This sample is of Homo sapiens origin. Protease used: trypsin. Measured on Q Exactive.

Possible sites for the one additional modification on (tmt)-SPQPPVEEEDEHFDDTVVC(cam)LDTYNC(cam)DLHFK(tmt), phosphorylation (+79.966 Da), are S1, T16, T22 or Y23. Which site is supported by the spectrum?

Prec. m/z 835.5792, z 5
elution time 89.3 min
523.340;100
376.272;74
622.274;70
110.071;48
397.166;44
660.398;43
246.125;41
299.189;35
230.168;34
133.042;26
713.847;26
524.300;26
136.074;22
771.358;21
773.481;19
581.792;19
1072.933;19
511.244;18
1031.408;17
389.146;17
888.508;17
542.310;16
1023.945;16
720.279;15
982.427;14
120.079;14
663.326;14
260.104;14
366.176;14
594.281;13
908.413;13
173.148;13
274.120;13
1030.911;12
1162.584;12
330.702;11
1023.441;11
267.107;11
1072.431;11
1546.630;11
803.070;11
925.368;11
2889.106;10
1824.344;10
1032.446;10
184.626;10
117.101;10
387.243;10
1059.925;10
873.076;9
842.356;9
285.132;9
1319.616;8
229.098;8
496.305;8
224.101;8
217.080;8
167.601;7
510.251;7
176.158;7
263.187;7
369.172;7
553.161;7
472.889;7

(tmt)-S(ph)PQPPVEEEDEHFDDTVVC(cam)LDTYNC(cam)DLHFK(tmt), with S1 as the site. The evidence from b1 at 397.166, b3 at 622.274 and b15^2+ at 1030.911 fits S1 and not T16. b1 at 397.166, b3 at 622.274 and y9^2+ at 713.847 can be explained by S1 but not by T22. The evidence from b1 at 397.166, b3 at 622.274 and y9^2+ at 713.847 fits S1 and not Y23.

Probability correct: 0.99
Peak identities:
Imm-H 110.071
Imm-F 120.079
Imm-C(cam) 133.042
Imm-Y 136.074
internal DT 217.080
cleaved tag 230.168
internal C(cam)L-28 246.125
internal VC(cam) 260.104
internal EH 267.107
internal C(cam)L 274.120
internal HF 285.132
y3^2+ 330.702
internal DLH 366.176
a1 369.172
y1 376.272
y4^2+ 387.243
internal C(cam)LD 389.146
b1 397.166
y2 523.340
b3-98 524.300
y7^2+ 581.792
a3 594.281
b3 622.274
y3 660.398
y8^2+ 663.326
y9^2+ 713.847
y10^2+ 771.358
y4 773.481
b12^2+ 842.356
y5 888.508
b15^2+ 1030.911
b15^2+ iso1 1031.408
b16-98^2+ 1032.446
b16-18^2+ 1072.431
b16-18^2+ iso1 1072.933
y7 1162.584
b10-98 1319.616
b11 1546.630